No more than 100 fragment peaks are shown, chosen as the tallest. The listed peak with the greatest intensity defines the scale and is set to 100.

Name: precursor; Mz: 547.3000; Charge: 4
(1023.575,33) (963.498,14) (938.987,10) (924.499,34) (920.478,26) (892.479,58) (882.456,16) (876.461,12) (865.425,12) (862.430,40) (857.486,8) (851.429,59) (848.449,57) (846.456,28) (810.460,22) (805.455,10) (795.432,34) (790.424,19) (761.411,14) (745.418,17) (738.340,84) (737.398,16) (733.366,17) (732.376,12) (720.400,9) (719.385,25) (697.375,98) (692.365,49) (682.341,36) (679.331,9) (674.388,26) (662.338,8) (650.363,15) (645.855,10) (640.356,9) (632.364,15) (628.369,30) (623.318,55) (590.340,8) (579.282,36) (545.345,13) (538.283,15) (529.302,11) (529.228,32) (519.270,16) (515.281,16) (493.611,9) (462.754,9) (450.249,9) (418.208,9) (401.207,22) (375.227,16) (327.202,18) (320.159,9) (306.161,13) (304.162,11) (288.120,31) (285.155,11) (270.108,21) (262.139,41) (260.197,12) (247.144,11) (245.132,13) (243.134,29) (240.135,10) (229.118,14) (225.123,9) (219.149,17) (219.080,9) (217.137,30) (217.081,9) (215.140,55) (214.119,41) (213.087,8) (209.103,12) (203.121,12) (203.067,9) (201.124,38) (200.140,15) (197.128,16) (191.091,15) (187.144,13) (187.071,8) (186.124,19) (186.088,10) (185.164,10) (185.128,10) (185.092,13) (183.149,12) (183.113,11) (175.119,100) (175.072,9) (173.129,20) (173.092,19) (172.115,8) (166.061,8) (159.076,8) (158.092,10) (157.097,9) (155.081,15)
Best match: AVHAASLSAAQGVVNIGTGHAVR
Confidence: 90%
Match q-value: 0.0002 | Observed mass: 2185.171 Da | Residues the ladder does not order: A1-A5, S6-L7, A9-Q11, G12-V13, T18-V22
Assignments: 175.12: y1, 640.36: y6, 214.12: y6^3, 697.38: y7, 810.46: y8, 924.50: y9, 462.75: y9^2, 1023.58: y10, 590.34: y12^2, 450.25: b5, 650.36: b7, 737.40: b8, 745.42: b16^2, 158.09: y1-NH3, 623.32: y6-NH3, 645.86: y13-NH3^2, 519.27: b6-H2O, 632.36: b7-H2O, 719.39: b8-H2O, 790.42: b9-H2O, 285.16: int QGV, 327.20: int VNI

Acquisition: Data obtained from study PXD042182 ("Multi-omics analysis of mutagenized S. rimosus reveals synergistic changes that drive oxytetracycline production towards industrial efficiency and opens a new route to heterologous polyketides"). The specimen is from Streptomyces rimosus subsp. rimosus. Sample conditions: material: cells. Digestion: trypsin. The measurements were made on Q Exactive HF. The software merged each recognised isotope cluster into one peak at charge 1.